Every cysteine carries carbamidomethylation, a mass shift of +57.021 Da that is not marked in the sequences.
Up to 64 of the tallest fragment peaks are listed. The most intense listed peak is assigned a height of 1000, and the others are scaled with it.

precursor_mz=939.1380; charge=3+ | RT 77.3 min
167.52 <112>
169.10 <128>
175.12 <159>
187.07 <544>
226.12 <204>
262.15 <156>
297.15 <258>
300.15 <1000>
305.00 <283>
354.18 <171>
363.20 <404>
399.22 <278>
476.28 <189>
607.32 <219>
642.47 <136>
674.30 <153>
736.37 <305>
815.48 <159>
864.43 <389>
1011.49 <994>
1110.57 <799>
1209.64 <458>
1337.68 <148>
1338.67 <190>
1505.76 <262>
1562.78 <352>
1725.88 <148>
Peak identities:
169.10,int(PA)
175.12,y1
187.07,b2
226.12,int(GPA)
262.15,y2
297.15,int(PAQ)
300.15,b3
354.18,int(GPAQ)
363.20,y3
399.22,b4
476.28,y4
607.32,y5
736.37,y6
864.43,y7
1011.49,y8
1110.57,y9
1209.64,y10
1337.68,y11
1338.67,y11 13C
1505.76,y13
1562.78,y14
1725.88,y15
Sequence: DALVSTFQDLYGPAQVVFQEMITSR
Confidence: firm
Modifications: none
Formula: C126H195N31O40S
Mass error: +0.8 ppm
Explained intensity: 90%
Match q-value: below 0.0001
Precursor neutral mass: 2814.392 Da

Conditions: The sample material stems from Mycobacterium tuberculosis. Cells grown statically in Middlebrook 7H9 with OADC, bead-beating lysis, SDS/DTT, 1D SDS-PAGE, in-gel trypsin digestion (fractionated or total load), C18 cleanup; nano-LC C18 with Q Exactive HF, data-dependent top-25 HCD. Sample details: material: cells; medium: Middlebrook 7H9 with OADC; extract: whole-cell lysate, in-gel trypsin digest. The proteins underwent trypsin digestion.